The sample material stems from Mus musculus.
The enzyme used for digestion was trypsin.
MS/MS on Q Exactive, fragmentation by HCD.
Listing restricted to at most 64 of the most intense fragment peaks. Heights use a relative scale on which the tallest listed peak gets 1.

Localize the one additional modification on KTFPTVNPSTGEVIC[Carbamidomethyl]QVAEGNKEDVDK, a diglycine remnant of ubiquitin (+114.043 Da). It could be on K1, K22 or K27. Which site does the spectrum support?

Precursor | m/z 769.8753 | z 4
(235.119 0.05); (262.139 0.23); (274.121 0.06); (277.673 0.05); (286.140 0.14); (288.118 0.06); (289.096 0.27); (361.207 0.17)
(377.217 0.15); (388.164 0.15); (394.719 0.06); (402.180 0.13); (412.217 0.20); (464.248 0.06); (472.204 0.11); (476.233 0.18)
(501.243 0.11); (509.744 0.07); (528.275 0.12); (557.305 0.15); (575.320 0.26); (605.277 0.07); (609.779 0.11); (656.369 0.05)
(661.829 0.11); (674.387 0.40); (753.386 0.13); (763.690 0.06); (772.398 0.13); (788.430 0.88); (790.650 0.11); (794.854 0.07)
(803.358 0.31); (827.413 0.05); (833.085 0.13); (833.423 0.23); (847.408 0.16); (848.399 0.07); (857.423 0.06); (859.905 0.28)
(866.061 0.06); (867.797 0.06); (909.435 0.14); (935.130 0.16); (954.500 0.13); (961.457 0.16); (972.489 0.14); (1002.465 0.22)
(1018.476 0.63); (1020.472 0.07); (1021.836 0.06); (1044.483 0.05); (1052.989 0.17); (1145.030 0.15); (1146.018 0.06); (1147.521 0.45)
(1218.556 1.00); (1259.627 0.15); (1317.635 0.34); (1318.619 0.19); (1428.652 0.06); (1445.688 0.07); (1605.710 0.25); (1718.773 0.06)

The modified site is K22, giving KTFPTVNPSTGEVIC[Carbamidomethyl]QVAEGNK[GG]EDVDK. Looking at y2 at 262.139, y3 at 361.207 and y4 at 476.233, the match is with K22, not with K27. Evidence: y8 at 1018.476, y9 at 1147.521 and y10 at 1218.556. Fits K22. Does not fit K1.

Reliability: confident
Ion assignments: y2 = 262.139; IC[Carbamidomethyl] internal = 274.121; PST internal = 286.140; TGE internal = 288.118; C[Carbamidomethyl]Q internal = 289.096; y3 = 361.207; b3 = 377.217; C[Carbamidomethyl]QV internal = 388.164; b7++ = 394.719; IC[Carbamidomethyl]Q internal = 402.180; PTVN internal = 412.217; PSTGE internal = 472.204; y4 = 476.233; y8++ = 509.744; b10-H2O++ = 528.275; b5-H2O = 557.305; b5 = 575.320; y5 = 605.277; y10++ = 609.779; b6-H2O = 656.369; b6 = 674.387; y20+++ = 763.690; b7 = 788.430; y13-NH3++ = 794.854; y13++ = 803.358; y6 = 847.408; y14++ = 859.905; y15++ = 909.435; b9-H2O = 954.500; y7 = 961.457; y17++ = 1002.465; y8 = 1018.476; y18-NH3++ = 1044.483; y18++ = 1052.989; y20++ = 1145.030; y9 = 1147.521; y10 = 1218.556; b12 = 1259.627; y11 = 1317.635; y12-NH3 = 1428.652; y12 = 1445.688; y13 = 1605.710; y14 = 1718.773